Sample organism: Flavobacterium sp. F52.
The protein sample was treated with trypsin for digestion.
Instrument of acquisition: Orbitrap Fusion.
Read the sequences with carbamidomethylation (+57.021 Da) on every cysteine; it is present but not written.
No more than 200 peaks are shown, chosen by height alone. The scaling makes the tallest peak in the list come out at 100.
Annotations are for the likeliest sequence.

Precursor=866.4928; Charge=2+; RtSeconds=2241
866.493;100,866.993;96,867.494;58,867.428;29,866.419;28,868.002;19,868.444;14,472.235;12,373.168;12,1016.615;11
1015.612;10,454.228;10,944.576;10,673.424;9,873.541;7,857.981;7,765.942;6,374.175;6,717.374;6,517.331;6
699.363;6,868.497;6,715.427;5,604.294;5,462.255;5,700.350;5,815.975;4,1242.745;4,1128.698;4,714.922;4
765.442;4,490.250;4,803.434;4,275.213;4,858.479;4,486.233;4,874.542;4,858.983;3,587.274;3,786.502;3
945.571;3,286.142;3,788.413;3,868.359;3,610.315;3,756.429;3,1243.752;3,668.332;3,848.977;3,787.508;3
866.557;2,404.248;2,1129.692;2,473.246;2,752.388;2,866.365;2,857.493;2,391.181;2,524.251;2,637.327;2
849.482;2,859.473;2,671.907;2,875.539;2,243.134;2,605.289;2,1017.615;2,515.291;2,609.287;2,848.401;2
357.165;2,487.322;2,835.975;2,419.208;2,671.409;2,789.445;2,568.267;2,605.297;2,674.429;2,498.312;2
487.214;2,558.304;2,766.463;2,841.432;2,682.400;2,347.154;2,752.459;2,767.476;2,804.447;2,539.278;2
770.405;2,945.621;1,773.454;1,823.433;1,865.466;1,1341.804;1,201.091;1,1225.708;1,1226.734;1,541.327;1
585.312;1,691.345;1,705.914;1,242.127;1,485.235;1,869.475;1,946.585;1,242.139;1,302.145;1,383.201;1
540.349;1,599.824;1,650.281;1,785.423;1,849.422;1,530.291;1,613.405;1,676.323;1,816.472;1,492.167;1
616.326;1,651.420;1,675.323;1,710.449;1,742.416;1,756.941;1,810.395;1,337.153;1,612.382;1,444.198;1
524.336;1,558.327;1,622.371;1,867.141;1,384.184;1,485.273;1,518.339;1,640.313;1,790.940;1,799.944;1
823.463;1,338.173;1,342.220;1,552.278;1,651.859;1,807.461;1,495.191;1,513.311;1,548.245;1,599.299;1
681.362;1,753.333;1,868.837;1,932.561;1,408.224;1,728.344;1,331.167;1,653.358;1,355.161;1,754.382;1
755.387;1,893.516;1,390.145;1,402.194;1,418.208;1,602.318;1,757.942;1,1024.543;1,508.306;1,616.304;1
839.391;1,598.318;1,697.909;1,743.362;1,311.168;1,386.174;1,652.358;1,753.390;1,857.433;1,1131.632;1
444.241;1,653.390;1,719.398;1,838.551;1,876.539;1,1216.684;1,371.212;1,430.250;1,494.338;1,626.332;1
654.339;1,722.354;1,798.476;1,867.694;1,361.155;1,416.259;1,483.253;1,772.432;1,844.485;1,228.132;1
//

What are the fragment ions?
y3 +EKK 404.248; y4 +L 517.331; y6 +GV 673.424; y7 +L 786.502; y8 +S 873.541; y9 +A 944.576; y10 +A 1015.612; y10++ 508.306; y11 +L 1128.698; y12 +N 1242.745; y13 +V 1341.804; y13++ 671.409; y14++ +S 714.922; y15++ +T 765.442; y16++ +T 815.975; b4 391.181; b5 +V 490.250; b6 +N 604.294; b7 +L 717.374; b8 +A 788.413; y12-NH3 1225.708; y14-H2O++ 705.914; y15-NH3++ 756.941; y16-NH3++ 807.461; b3-H2O 286.142; b4-H2O 373.168; b5-H2O 472.235; b6-NH3 587.274; b7-H2O 699.363; b7-NH3 700.350; b8-H2O 770.405; b9-H2O 841.432; a5 462.255; precursor-H2O++ 857.493; precursor-NH3++ 857.981; precursor++ 866.493; NL internal 228.132; LE internal 243.134; TSVN internal 402.194; b4-H2O M+1 374.175; y4 M+1 518.339; b6 M+1 605.297; y13++ M+1 671.907; y6 M+1 674.429; y14++ M+1 715.427; y15++ M+1 765.942; y7 M+1 787.508; y16++ M+1 816.472; precursor-NH3++ M+1 858.479; precursor-NH3++ M+2 858.983; precursor++ M+1 866.993; precursor++ M+2 867.494; precursor++ M+3 868.002; y8 M+1 874.542; y8 M+2 875.539; y8 M+3 876.539; y9 M+1 945.571; y10 M+1 1016.615; y10 M+2 1017.615; y11 M+1 1129.692; y12 M+1 1243.752

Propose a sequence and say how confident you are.
TTTSVNLAASLGVLEKK (confident, 99%)

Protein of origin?
Chromosome partitioning protein (soj, A0A1G5JDU8, Flavobacterium anhuiense), residues 17 to 33.

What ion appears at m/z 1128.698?
It is y11 at m/z 1128.698: the last 11 residues (LAASLGVLEKK), charge 1+.

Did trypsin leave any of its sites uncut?
Missed cleavages: 1; C-terminal to K16.

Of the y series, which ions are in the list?
y3, y4, y6, y7, y8, y9, y10, y11, y12, y13, y14, y15 and y16.